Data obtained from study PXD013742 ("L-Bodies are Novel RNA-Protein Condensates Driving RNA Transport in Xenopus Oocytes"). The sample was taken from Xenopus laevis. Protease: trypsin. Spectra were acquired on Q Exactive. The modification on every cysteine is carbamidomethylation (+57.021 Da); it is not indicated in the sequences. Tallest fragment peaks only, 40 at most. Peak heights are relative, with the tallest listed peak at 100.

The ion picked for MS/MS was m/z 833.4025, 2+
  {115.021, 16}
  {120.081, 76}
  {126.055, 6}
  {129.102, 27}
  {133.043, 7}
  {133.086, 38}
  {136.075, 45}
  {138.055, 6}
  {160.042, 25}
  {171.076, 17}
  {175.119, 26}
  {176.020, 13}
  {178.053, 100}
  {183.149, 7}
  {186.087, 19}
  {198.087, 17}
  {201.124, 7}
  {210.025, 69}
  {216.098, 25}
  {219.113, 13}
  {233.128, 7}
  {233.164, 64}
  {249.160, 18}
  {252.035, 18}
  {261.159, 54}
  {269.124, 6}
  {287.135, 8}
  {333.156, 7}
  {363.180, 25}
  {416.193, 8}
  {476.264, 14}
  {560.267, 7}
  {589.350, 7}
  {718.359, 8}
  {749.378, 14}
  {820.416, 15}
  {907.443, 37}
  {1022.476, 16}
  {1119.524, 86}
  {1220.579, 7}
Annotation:
175.119 y(1) +R
363.180 y(3) +GM
476.264 y(4) +L
589.350 y(5) +L
749.378 y(6) +C
820.416 y(7) +A
907.443 y(8) +S
1022.476 y(9) +D
1119.524 y(10) +P
560.267 y(10)++
1220.579 y(11) +T
261.159 b(2) +IF
233.164 a(2)
186.087 int. AN
198.087 int. NT-H2O
216.098 int. NT
219.113 int. FA
269.124 int. ANT-H2O
287.135 int. ANT
333.156 int. FAN
120.081 immonium F
133.043 immonium C(cam)
Rank 1: IFANTPDSACLLGMR
Est. probability: 99%
Modifications: only the fixed ones
Calculated monoisotopic mass: 1664.8014 Da
Intensity explained: 56%
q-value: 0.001
Neutral mass: 1664.790 Da
Order taken from the database: I1-F2, A3-N4, G13-M14